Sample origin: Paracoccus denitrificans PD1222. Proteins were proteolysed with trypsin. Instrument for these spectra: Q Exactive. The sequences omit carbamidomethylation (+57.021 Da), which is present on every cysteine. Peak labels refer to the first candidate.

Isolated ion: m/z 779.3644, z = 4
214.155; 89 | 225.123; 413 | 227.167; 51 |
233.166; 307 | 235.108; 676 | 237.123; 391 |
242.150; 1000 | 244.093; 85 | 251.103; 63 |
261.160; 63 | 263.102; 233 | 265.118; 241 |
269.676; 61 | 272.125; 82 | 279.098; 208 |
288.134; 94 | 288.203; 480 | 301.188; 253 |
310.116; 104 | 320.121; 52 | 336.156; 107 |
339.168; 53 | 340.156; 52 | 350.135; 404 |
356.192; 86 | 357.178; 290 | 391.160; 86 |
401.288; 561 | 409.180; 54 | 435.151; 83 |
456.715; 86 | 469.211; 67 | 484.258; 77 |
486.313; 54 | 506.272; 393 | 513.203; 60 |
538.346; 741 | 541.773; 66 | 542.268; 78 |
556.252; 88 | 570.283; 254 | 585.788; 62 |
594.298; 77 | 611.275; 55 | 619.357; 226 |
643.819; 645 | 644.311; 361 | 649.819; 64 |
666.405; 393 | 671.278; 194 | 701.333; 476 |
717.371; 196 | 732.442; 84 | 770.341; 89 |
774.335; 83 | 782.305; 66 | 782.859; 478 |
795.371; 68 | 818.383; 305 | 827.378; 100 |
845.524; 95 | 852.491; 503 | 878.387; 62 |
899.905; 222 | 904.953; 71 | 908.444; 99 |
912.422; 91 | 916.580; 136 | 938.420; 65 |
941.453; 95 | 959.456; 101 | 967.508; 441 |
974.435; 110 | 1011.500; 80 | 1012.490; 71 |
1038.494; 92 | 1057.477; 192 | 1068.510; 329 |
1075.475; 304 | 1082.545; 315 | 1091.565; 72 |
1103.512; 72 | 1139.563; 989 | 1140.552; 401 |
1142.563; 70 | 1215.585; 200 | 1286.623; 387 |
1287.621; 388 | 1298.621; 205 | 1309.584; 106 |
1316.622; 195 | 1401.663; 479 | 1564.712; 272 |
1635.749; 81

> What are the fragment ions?
| m/z | ion |
|---|---|
| 288.203 | y2+ +IR |
| 401.288 | y3+ +L |
| 538.346 | y4+ +H |
| 269.676 | y4++ |
| 666.405 | y5+ +Q |
| 852.491 | y6+ +W |
| 967.508 | y7+ +D |
| 484.258 | y7++ |
| 1082.545 | y8+ +D |
| 541.773 | y8++ |
| 1139.563 | y9+ +G |
| 570.283 | y9++ |
| 1286.623 | y10+ +F |
| 643.819 | y10++ |
| 1401.663 | y11+ +D |
| 701.333 | y11++ |
| 1564.712 | y12+ +Y |
| 782.859 | y12++ |
| 1635.749 | y13+ +A |
| 818.383 | y13++ |
| 899.905 | y14++ +Y |
| 242.150 | b2+ +LQ |
| 357.178 | b3+ +D |
| 912.422 | b8+ |
| 456.715 | b8++ |
| 1011.500 | b9+ +V |
| 1068.510 | b10+ +G |
| 1215.585 | b11+ +F |
| 1316.622 | b12+ +T |
| 261.160 | y4-NH3++ |
| 225.123 | b2-NH3+ |
| 339.168 | b3-H2O+ |
| 340.156 | b3-NH3+ |
| 1298.621 | b12-H2O+ |
| 649.819 | b12-H2O++ |
| 214.155 | a2+ |
| 235.108 | internal YA |
| 237.123 | internal TY-CO |
| 244.093 | internal QD |
| 251.103 | internal YD-CO |
| 263.102 | internal DF |
| 265.118 | internal TY |
| 272.125 | internal DVG |
| 279.098 | internal YD |
| 310.116 | internal GHD |
| 336.156 | internal TYA |
| 350.135 | internal AYD |
| 391.160 | internal QDF |
| 409.180 | internal VGHD |
| 435.151 | internal DFGD |
| 469.211 | internal GFTY |
| 1287.621 | y10+ isotope |

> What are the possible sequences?
LQDFVGHDVGFTYAYDFGDDWQHLIR
Match probability: 99%
Alternatives: nothing close

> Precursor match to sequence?
Theoretical m/z 779.3650; mass error -0.7 ppm.

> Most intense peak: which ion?
The peak at m/z 242.150 comes from b2+, that is, the first 2 residues (LQ), charge 1+.

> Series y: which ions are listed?
y2, y3, y4, y5, y6, y7, y8, y9, y10, y11, y12, y13 and y14.